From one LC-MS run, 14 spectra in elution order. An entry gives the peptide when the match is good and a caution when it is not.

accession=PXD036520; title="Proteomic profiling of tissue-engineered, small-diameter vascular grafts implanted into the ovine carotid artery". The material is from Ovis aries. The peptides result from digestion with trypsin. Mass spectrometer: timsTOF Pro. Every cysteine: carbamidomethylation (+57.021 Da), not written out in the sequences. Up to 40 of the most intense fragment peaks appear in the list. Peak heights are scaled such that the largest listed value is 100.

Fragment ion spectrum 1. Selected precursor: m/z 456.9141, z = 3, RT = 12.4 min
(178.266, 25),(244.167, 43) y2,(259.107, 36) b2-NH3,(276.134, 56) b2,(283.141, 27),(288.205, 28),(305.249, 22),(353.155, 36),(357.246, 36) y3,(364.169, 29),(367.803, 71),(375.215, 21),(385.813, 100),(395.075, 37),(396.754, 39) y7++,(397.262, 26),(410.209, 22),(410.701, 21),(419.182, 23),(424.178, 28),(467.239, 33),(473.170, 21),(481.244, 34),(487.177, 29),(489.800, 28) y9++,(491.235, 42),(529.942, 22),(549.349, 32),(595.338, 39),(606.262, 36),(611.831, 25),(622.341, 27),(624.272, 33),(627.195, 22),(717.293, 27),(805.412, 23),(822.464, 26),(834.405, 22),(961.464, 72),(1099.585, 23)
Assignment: FQDADGKHLLPK
Reliability: 90%
Modified residues: none
Calculated monoisotopic mass: 1367.7197 Da
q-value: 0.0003

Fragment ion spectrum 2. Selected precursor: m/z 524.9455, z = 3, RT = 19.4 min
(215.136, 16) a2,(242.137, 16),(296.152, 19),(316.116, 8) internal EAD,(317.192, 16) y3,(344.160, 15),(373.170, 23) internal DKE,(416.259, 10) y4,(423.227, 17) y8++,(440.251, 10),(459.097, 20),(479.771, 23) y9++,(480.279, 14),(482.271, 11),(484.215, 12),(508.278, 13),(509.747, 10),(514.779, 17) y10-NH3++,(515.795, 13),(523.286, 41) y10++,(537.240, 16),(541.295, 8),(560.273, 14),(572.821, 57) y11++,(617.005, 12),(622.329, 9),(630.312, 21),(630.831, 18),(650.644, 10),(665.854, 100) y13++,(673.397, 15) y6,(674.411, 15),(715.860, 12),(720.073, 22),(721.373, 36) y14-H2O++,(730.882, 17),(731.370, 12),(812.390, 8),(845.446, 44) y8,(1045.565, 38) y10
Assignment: LEADVSLGDKEVAAR
Reliability: 99%
Modified residues: none
Calculated monoisotopic mass: 1571.8155 Da
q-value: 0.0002
Protein's organism: Ovis aries

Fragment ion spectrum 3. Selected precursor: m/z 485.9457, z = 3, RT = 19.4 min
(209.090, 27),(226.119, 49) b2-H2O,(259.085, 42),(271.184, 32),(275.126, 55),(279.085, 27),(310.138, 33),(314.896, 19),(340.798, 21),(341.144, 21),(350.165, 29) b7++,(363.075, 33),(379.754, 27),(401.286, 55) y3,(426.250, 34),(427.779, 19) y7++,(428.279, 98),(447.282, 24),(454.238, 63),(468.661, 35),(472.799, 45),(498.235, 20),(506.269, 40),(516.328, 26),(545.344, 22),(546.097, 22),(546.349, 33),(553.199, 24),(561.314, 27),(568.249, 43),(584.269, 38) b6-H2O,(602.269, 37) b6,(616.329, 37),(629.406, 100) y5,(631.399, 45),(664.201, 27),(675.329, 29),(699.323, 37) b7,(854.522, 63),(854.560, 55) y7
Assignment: DKSVGDPKIDLIR
Reliability: 90%
Modified residues: none
Calculated monoisotopic mass: 1454.8093 Da
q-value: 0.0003

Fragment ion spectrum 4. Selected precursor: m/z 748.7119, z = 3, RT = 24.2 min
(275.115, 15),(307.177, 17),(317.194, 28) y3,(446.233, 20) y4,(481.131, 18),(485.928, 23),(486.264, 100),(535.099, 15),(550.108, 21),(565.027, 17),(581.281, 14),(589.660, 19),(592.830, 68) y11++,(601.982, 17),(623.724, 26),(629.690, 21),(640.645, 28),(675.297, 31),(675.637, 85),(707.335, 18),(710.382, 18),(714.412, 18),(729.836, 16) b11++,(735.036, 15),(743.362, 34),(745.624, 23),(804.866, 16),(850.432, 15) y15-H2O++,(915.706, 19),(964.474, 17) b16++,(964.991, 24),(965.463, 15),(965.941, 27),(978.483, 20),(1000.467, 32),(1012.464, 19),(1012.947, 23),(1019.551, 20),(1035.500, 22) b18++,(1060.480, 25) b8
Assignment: YYTVFDRDQNRVGLAEAAR
Reliability: 90%
Modified residues: none
Calculated monoisotopic mass: 2243.1083 Da
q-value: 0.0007
Protein's organism: Ovis aries

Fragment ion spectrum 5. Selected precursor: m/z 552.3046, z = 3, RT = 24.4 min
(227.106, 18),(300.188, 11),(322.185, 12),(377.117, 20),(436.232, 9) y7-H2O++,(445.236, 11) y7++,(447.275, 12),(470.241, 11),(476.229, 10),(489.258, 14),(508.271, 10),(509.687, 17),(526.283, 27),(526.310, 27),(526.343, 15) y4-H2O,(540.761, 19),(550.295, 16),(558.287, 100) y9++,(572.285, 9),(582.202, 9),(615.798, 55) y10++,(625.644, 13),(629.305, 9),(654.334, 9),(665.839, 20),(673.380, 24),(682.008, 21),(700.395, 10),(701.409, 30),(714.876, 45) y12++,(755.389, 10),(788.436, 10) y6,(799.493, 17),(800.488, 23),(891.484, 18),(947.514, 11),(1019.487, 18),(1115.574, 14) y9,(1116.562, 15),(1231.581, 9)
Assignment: LLVVDPETDERLQK
Reliability: 90%
Modified residues: none
Calculated monoisotopic mass: 1653.8938 Da
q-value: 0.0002

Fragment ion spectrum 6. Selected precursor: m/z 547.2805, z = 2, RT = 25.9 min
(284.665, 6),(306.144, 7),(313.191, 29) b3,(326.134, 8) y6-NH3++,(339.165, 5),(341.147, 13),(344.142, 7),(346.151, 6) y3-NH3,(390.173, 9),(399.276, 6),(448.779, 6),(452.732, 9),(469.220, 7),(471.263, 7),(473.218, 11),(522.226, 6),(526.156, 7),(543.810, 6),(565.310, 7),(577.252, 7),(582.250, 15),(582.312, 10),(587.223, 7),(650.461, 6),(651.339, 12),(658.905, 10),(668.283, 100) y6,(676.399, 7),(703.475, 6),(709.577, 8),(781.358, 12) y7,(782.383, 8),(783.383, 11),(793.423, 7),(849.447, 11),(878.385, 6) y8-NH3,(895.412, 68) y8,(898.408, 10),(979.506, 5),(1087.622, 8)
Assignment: VVNISSMMGR
Reliability: 90%
Modified residues: none
Calculated monoisotopic mass: 1092.5420 Da
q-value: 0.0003

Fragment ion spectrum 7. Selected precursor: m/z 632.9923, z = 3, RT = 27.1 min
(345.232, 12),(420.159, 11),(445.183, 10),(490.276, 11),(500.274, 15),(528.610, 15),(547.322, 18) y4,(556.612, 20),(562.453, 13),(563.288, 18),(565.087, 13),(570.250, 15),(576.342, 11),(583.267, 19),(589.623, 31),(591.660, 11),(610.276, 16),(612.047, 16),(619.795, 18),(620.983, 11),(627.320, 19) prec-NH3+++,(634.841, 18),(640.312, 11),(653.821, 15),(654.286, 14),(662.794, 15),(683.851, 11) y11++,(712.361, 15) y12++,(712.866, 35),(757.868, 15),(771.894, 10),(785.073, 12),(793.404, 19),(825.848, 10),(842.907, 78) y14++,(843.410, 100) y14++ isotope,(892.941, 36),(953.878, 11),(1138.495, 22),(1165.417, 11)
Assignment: IVTCGTDRNAYVWTLK
Reliability: 90%
Modified residues: only the fixed ones
Calculated monoisotopic mass: 1895.9564 Da
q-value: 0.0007

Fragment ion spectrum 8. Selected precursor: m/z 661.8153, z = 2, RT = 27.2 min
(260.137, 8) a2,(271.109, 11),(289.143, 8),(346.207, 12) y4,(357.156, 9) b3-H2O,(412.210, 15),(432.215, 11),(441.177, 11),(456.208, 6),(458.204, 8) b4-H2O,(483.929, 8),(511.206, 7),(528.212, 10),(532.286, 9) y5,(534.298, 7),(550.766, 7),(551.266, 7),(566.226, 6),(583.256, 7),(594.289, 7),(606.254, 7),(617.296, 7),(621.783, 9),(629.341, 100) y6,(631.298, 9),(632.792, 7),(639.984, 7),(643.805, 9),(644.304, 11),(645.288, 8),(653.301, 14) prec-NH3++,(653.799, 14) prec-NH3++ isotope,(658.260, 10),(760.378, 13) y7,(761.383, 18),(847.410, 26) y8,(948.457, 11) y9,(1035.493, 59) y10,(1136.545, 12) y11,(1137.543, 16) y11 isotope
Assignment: WTSTSMPWGAAK
Reliability: 99%
Modified residues: none
Calculated monoisotopic mass: 1321.6125 Da
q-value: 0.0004

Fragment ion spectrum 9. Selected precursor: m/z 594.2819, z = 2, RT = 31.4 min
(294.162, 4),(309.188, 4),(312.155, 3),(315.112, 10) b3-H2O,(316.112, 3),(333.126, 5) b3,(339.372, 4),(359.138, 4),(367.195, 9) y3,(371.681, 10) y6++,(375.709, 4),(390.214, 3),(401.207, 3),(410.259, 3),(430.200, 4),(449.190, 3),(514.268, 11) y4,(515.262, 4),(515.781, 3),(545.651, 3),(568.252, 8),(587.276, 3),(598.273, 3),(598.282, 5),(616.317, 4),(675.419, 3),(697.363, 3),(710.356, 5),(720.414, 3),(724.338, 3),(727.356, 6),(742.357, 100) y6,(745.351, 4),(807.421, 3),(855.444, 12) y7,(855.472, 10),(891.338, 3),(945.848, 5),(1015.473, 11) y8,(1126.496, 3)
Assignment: ATCLPMFGYK
Reliability: 99%
Modified residues: only the fixed ones
Calculated monoisotopic mass: 1186.5515 Da
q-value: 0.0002

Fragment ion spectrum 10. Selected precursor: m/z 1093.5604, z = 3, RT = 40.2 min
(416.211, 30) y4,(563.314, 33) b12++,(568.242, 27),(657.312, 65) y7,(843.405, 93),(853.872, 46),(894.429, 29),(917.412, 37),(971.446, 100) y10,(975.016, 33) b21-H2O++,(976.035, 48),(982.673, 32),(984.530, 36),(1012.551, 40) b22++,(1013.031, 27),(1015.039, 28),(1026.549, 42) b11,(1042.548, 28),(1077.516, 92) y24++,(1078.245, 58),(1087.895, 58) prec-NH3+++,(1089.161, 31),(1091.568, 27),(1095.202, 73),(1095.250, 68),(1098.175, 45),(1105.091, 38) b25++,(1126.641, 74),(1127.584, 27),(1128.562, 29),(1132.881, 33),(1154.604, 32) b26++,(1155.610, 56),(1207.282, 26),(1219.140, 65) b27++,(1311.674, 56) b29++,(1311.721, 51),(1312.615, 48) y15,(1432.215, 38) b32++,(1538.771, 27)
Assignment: GLDLGSKGGIQVPGVDVSSSLGGGAVEGQGPSPDGK
Reliability: 90%
Modified residues: none
Calculated monoisotopic mass: 3277.6426 Da
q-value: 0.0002

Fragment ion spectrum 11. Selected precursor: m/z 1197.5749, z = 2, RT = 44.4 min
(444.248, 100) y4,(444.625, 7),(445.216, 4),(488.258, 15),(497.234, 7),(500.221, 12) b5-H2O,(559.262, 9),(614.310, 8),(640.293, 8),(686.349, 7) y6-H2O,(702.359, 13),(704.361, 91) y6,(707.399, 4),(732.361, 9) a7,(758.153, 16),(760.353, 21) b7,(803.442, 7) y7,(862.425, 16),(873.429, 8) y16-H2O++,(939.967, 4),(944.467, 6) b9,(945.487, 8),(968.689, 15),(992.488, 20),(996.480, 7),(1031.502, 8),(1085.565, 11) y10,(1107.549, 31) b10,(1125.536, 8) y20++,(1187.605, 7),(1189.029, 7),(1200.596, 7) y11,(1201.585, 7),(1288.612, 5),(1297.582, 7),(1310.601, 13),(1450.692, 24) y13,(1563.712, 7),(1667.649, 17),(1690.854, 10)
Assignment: SGPFELEALYSDPQGVPYPEAK
Reliability: 90%
Modified residues: none
Calculated monoisotopic mass: 2393.1427 Da
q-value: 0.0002

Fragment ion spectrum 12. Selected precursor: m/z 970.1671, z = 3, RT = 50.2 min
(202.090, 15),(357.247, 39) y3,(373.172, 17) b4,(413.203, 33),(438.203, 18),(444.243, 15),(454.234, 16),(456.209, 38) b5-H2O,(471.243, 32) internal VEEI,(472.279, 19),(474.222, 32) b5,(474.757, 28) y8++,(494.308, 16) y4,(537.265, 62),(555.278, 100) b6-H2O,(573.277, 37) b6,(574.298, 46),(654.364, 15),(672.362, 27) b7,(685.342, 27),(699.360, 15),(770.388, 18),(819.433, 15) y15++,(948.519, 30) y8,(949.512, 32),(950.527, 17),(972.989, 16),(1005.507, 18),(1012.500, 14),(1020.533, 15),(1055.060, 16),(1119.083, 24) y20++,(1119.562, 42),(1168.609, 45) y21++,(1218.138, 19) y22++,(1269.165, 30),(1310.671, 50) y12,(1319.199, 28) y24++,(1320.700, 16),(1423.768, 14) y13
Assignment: AAETTVVEVEEIVDIGSFAPEDIHIPK
Reliability: 90%
Modified residues: none
Calculated monoisotopic mass: 2907.4753 Da
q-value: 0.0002

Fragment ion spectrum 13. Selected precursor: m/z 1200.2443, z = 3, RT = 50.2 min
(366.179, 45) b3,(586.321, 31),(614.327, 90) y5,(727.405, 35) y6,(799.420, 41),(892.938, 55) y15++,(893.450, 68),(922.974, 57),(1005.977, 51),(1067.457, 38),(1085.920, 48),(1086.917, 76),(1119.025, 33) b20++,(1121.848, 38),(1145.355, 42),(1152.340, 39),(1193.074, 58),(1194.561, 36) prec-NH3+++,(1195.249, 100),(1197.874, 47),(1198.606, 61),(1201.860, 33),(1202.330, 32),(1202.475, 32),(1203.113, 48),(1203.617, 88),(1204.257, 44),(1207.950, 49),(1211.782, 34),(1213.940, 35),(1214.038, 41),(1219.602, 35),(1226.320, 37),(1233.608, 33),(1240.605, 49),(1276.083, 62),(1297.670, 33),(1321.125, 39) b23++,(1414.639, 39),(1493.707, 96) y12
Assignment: DHLPPPEEEPLVLMCGPPPMIQYACLPNLDR
Reliability: 60%

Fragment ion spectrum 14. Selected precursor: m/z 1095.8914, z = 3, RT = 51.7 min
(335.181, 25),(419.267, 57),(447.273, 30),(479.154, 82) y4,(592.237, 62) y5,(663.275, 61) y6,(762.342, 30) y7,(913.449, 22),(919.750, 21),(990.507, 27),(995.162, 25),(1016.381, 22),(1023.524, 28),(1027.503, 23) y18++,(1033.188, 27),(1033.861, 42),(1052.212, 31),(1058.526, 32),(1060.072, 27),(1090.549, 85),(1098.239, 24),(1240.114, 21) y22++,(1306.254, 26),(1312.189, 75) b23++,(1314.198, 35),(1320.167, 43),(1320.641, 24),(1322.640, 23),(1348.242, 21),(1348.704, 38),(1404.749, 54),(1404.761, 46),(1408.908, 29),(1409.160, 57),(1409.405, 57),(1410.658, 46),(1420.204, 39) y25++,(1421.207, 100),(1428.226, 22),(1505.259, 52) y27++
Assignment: LYGISLCQAILDETKGDYEKILVALCEGN
Reliability: 90%
Modified residues: only the fixed ones
Calculated monoisotopic mass: 3284.6309 Da
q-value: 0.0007